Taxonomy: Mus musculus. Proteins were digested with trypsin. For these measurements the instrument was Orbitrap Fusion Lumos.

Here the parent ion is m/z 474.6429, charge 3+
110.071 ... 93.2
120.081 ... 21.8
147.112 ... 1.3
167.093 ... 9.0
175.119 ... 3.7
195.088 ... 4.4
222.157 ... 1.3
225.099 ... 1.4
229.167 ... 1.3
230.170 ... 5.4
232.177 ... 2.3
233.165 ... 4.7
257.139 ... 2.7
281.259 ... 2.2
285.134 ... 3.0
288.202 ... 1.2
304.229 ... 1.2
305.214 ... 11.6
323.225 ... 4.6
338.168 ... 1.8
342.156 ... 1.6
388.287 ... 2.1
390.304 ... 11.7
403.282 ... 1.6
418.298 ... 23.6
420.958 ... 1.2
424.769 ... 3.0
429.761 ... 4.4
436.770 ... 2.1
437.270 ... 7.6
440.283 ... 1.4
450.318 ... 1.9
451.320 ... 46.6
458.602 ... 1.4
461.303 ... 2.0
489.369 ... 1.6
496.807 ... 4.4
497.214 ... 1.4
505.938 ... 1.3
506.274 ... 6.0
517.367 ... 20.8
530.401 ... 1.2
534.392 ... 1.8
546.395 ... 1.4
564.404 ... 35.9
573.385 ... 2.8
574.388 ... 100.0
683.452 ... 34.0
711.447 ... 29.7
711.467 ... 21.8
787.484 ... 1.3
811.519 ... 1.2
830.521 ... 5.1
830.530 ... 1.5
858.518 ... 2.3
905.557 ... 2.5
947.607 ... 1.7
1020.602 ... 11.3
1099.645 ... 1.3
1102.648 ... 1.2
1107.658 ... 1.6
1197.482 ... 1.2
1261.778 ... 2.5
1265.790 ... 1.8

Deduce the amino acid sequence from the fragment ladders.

A precursor at m/z 474.6429 with charge 3+ means a neutral mass of 1420.907 Da.

Beginning at water plus a proton (19.018), read the y ions from the C-terminus:
y1 451.320: +432.302 = K(+304.21)
y2 564.404: +113.084 = L/I
y3 711.467: +147.063 = F
y5 905.557: +194.090 = a gap that fits G + H, or P + P (order open)
Last y ion to MH+: 516.36 = a gap that fits L/I + V, after taking off the terminal +304.21 (order open)

From the N-terminus, the b series, with one proton (1.007) as its origin:
b1 418.298: +417.291 = L/I with the terminal +304.21
b2 517.367: +99.069 = V
b3 574.388: +57.021 = G
b4 711.447: +137.059 = H
b5 858.518: +147.071 = F
Interval from the last b ion to the full peptide (MH+ less H2O): 545.39 = a gap that fits K(+304.21) + L/I (order open)

The matched peptide is (+304.21)-LVGHFIK(+304.21), calculated mass 1420.905 Da. Caveat: nothing in these steps tells L from I.

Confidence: confident
Fragment matches: 110.071: H immonium, 120.081: F immonium, 167.093: internal GH-CO, 195.088: internal GH, 257.139: internal HF-CO, 285.134: internal HF, 305.214: whole tag, 342.156: internal GHF, 390.304: a(1), 418.298: b(1), 424.769: y(4)^2, 429.761: b(5)^2, 451.320: y(1), 489.369: a(2), 517.367: b(2), 546.395: a(3), 564.404: y(2), 574.388: b(3), 683.452: a(4), 711.447: b(4), 711.467: y(3), 830.521: y(4)-H2O, 858.518: b(5), 905.557: y(5)